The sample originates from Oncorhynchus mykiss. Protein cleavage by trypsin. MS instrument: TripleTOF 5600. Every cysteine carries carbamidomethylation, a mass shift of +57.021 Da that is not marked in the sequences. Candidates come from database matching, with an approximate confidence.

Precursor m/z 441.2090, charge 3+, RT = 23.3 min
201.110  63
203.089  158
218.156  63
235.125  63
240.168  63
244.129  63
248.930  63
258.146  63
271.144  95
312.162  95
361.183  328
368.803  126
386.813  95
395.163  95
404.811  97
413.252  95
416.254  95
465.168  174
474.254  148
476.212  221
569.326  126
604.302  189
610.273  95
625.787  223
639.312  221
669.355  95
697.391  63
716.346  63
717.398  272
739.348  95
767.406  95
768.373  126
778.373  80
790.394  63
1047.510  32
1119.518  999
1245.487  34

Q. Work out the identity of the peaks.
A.
y3+ +GER	361.18
y4+ +D	476.21
y5+ +K	604.30
y6+ +I	717.40
y10+	1119.52
y11++ +M	625.79
b2+ +AM	203.09
KD internal	244.13

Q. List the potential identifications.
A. AMGDTEIKDGER, probability 99%